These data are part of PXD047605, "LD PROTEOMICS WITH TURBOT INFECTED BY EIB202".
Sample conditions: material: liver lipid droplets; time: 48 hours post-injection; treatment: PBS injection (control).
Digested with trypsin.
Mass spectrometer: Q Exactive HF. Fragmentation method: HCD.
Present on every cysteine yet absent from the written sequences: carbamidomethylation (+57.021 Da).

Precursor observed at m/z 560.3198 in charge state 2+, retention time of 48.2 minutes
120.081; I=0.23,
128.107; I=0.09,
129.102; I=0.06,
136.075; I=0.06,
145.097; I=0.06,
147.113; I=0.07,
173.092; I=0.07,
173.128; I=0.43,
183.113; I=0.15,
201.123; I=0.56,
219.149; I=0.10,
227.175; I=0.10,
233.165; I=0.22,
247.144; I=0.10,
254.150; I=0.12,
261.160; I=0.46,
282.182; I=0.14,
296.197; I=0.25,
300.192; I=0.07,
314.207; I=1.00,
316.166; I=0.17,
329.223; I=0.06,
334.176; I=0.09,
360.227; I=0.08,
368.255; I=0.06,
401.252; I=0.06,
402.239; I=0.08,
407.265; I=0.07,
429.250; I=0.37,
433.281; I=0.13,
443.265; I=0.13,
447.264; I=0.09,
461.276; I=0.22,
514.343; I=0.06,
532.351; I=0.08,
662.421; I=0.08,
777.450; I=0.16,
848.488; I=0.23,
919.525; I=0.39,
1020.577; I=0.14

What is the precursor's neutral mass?
The m/z less the proton mass (1.00728), all multiplied by 2, is 1118.625 Da.

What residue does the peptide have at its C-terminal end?
Lysine (K).

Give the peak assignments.
mz,ion
147.113,y1
407.265,y3
296.197,y5 2+
662.421,y6
777.450,y7
848.488,y8
919.525,y9
1020.577,y10
201.123,b2
129.102,y1-H2O
183.113,b2-H2O
254.150,b3-H2O
173.128,a2
145.097,int TA-CO
173.092,int TA
233.165,int LF-CO
261.160,int LF
120.081,imm(F)

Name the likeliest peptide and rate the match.
VTAADAALFLK
Conf.: 90%
Not ruled out: none close

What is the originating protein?
Calreticulin (F2P81_005685, A0A6A4T7X5), residues 344 to 354 (not unique: other genes encoding it, 2).

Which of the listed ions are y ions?
y1, y3, y5, y6, y7, y8, y9 and y10.